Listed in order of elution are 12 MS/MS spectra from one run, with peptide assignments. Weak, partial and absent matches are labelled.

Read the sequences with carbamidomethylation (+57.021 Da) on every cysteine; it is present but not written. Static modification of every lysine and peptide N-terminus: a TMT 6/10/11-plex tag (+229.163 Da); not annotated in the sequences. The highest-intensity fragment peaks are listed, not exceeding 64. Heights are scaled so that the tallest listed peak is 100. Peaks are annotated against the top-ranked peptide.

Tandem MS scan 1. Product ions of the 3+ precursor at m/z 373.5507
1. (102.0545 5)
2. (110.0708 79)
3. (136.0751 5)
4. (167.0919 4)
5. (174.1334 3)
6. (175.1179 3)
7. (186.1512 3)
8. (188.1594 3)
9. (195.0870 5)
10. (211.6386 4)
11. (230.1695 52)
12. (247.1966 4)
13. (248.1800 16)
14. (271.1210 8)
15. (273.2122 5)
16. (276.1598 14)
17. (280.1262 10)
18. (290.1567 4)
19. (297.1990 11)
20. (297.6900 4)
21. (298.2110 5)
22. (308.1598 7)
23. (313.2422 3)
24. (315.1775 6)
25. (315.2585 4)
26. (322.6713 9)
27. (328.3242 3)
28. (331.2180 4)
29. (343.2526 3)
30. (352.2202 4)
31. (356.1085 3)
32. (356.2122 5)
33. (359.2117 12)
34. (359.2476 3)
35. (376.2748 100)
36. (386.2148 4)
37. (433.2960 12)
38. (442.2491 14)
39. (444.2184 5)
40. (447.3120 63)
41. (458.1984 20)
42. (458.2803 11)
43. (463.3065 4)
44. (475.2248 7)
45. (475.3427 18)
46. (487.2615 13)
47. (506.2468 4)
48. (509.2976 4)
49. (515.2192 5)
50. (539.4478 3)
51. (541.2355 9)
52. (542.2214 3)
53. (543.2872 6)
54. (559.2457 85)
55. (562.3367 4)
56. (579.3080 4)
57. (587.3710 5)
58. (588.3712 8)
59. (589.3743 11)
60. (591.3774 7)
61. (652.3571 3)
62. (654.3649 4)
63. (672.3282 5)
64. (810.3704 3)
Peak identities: none made
First choice: no confident match
Precursor neutral mass: 1117.630 Da

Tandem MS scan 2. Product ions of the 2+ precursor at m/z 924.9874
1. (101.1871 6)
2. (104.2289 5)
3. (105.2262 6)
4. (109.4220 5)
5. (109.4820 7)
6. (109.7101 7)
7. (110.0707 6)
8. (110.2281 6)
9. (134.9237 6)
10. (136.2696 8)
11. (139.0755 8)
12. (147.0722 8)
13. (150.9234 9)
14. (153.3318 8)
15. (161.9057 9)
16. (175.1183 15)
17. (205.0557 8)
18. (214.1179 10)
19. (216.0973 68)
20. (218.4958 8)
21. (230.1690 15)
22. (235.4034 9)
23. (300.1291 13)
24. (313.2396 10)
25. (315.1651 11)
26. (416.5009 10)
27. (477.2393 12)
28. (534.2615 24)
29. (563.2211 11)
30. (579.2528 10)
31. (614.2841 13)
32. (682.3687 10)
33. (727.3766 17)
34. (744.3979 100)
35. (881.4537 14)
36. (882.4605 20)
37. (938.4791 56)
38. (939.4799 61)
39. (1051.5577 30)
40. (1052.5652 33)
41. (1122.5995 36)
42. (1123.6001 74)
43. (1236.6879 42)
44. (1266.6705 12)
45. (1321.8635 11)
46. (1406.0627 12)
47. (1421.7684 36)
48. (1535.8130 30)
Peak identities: none made
First choice: unidentified
Precursor neutral mass: 1847.960 Da

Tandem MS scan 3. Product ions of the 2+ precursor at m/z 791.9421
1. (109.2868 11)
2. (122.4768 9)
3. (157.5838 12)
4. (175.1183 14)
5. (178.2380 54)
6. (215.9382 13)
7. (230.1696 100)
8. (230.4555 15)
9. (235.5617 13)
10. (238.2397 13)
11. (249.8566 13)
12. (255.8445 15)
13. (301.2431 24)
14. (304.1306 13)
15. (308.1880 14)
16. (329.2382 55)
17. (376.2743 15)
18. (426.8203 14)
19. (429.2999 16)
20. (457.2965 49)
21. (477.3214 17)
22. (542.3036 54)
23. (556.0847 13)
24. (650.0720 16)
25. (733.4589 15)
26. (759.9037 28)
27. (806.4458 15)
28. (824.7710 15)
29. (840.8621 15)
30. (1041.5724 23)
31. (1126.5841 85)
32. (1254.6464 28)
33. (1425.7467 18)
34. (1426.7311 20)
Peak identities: 175.12 (y1), 230.17 (tag ion), 301.24 (a1), 329.24 (b1), 429.30 (a2), 457.30 (b2), 542.30 (y5), 1041.57 (b8), 1126.58 (y11), 1254.65 (y12)
First choice: VQPSATLDAAQPR, probability 70%
Precursor neutral mass: 1581.870 Da

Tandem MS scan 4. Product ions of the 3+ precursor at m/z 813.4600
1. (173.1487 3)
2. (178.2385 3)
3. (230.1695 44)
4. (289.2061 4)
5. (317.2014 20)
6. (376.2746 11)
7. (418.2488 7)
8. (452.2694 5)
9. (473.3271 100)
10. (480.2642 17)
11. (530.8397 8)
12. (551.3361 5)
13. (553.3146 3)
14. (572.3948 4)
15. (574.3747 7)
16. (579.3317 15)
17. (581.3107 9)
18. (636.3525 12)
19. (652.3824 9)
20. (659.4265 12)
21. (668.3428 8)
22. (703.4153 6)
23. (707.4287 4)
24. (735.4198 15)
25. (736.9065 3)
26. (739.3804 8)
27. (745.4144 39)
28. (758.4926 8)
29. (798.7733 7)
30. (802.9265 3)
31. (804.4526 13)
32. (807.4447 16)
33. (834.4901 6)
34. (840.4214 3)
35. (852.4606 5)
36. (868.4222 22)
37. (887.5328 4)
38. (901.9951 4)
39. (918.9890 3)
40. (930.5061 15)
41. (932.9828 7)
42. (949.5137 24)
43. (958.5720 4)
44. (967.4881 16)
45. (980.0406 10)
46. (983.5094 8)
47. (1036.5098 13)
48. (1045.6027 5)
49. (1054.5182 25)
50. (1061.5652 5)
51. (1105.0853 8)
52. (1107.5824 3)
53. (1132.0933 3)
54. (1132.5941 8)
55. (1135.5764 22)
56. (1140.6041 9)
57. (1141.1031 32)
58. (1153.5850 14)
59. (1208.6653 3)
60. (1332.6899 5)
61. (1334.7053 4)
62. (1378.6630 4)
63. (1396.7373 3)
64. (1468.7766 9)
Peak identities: none made
First choice: unknown
Precursor neutral mass: 2437.358 Da
Several fragments fit a peptide of similar m/z: STYSAEVSVPK, 2+, precursor 813.46. Ions: 376.27 (y1), 418.25 (b2), 473.33 (y2), 572.39 (y3), 581.31 (b3), 659.43 (y4), 668.34 (b4), 739.38 (b5), 758.49 (y5), 868.42 (b6), 958.57 (y7), 967.49 (b7), 1045.60 (y8), 1054.52 (b8), 1208.67 (y9)

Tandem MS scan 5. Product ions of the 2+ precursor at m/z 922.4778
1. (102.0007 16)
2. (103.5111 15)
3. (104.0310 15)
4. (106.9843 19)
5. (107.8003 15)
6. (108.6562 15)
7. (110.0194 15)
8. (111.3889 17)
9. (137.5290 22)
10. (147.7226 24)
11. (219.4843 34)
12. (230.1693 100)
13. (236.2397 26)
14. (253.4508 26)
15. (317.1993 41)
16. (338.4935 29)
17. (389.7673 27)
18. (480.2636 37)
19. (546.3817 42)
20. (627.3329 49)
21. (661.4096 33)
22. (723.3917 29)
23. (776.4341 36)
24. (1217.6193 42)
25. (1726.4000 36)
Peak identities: 230.17 (tag ion), 661.41 (y3), 723.39 (b4)
First choice: EQHVCQDGREK, probability 40%
Precursor neutral mass: 1842.941 Da

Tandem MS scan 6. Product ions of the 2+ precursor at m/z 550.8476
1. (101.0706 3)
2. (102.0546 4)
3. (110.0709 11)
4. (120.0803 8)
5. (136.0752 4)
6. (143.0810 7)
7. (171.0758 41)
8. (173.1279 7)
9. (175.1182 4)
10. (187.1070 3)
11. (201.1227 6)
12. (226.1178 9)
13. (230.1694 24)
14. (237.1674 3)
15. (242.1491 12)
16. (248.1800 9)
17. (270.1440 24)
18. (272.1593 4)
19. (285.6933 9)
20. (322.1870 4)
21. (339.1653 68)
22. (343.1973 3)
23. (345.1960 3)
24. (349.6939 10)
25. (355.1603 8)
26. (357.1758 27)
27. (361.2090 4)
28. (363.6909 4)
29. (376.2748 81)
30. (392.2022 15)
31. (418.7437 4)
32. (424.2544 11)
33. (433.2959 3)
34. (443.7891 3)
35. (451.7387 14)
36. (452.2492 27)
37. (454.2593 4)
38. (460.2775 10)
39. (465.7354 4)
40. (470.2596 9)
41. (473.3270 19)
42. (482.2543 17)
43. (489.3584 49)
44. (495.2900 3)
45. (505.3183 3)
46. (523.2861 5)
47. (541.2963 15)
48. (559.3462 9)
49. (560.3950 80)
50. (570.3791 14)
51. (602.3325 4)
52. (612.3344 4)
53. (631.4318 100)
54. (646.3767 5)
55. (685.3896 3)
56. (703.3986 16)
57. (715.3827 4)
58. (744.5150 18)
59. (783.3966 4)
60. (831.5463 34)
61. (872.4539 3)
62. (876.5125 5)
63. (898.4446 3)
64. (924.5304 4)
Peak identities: none made
First choice: unassigned
Precursor neutral mass: 1099.681 Da

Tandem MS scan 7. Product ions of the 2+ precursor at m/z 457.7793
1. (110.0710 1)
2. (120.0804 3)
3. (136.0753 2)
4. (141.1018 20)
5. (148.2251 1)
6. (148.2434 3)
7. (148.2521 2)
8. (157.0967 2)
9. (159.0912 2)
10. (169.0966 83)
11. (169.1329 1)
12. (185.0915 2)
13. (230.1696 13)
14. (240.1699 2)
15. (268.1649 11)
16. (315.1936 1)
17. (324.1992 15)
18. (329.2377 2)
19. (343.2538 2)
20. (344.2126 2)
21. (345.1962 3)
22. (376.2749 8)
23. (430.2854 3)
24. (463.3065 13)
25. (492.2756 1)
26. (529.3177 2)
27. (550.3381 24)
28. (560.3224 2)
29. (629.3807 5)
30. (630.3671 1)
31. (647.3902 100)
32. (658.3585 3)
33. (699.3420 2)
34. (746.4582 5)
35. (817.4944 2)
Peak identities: none made
First choice: none found
Precursor neutral mass: 913.544 Da

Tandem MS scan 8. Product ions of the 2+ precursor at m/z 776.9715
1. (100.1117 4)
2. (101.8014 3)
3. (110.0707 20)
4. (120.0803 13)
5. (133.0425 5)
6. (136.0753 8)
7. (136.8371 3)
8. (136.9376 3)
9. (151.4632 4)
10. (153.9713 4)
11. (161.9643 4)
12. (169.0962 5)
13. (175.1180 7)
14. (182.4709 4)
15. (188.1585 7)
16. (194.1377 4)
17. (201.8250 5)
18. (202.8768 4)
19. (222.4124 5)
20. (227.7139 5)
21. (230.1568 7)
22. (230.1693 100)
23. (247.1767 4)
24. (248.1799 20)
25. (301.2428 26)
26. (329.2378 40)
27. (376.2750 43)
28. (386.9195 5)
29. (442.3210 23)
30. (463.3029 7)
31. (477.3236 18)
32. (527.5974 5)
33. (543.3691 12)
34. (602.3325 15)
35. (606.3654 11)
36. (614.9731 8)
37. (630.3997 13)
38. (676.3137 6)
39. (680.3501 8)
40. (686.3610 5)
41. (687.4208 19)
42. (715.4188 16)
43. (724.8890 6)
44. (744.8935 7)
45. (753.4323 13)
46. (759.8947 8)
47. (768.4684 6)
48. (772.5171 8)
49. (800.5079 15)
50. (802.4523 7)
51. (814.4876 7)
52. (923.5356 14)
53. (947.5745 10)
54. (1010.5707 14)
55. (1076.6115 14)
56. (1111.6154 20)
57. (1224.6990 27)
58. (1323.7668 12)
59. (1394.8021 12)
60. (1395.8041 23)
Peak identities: none made
First choice: unidentified
Precursor neutral mass: 1551.928 Da

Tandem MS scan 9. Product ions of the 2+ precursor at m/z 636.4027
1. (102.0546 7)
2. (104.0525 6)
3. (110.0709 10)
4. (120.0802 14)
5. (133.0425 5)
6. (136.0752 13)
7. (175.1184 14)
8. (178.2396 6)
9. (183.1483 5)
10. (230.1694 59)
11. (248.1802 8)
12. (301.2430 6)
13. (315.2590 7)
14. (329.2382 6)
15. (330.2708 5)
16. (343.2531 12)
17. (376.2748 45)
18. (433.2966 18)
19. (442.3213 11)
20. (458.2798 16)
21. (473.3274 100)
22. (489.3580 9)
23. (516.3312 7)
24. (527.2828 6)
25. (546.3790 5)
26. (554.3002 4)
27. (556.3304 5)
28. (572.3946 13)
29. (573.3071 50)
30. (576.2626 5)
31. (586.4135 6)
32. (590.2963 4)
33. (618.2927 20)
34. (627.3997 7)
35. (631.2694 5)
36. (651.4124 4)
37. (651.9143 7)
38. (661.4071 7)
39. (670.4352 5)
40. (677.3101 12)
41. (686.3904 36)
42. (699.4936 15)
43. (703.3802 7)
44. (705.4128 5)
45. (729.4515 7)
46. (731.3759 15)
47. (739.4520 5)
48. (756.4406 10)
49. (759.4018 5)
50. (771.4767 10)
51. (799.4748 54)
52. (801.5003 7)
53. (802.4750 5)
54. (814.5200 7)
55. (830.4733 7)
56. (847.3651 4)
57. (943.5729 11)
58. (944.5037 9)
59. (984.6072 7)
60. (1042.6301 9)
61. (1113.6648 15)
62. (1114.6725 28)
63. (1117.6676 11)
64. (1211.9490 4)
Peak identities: 230.17 (tag ion), 315.26 (a1), 343.25 (b1), 376.27 (y1), 458.28 (b2), 473.33 (y2), 573.31 (b3), 586.41 (y3), 627.40 (precursor-H2O 2+), 686.39 (b4), 699.49 (y4), 771.48 (a5), 799.47 (b5), 814.52 (y5)
First choice: LDDLIPK, probability 75%; or LDDLLPK, probability 10%
The sequence fits with Ile and with Leu.
Precursor neutral mass: 1270.791 Da

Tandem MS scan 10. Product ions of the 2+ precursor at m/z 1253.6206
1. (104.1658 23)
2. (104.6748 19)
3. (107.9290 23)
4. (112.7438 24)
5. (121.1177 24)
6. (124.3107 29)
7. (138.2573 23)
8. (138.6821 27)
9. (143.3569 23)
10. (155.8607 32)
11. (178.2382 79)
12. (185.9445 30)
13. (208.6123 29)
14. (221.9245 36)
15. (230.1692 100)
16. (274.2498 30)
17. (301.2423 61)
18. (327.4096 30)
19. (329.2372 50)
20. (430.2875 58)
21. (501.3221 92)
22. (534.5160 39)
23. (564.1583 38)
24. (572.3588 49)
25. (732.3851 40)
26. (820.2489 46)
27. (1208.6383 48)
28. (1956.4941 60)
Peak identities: none made
First choice: none found
Precursor neutral mass: 2505.227 Da

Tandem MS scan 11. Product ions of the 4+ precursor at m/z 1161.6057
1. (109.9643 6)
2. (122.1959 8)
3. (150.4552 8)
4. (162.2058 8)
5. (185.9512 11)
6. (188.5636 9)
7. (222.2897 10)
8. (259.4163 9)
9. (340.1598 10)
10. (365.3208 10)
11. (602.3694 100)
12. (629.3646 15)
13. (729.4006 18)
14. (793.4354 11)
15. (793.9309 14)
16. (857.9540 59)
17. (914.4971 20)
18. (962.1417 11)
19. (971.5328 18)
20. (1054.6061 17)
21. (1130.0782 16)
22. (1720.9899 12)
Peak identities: 340.16 (internal-PQN), 602.37 (y3), 629.36 (b7 2+), 729.40 (b9 2+), 793.44 (b10 2+), 793.93 (b10 2+ isotope), 857.95 (b11 2+), 914.50 (b12 2+), 1054.61 (y7)
First choice: KQQGLEDAEQELLSDDASSVSQIQSQTQSPQNIPEK, probability 60%
Precursor neutral mass: 4642.394 Da

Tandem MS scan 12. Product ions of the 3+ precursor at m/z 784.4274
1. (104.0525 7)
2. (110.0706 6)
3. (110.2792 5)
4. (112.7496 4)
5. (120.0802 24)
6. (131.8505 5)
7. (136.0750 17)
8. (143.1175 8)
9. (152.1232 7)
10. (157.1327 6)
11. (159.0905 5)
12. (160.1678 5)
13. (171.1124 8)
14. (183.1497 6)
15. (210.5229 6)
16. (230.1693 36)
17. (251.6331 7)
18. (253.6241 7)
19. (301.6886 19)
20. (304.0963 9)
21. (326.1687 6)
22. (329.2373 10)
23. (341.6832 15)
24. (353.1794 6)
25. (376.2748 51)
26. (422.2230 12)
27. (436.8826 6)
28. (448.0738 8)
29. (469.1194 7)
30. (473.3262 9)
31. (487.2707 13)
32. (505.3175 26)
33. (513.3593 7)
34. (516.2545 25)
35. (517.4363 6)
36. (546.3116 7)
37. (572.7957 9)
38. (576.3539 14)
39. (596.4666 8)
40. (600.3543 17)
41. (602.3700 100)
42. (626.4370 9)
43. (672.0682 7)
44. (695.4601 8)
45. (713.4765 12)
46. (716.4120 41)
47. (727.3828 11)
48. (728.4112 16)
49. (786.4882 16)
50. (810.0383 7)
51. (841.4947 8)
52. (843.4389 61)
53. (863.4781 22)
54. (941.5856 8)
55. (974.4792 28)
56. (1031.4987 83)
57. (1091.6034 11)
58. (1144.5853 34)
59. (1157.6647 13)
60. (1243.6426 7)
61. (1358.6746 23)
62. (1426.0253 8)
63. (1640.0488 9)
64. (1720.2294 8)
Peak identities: none made
First choice: not identified
Precursor neutral mass: 2350.260 Da

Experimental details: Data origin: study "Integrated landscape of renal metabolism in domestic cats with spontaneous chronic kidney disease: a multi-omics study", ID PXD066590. The material is from Felis catus. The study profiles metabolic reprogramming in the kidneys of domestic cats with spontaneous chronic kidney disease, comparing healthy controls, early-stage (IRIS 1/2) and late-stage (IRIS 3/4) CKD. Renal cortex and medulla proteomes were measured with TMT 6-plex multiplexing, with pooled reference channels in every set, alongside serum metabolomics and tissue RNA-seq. Sample details: material: kidney cortex. Digestion protease: trypsin. Instrument used: Orbitrap Fusion Lumos.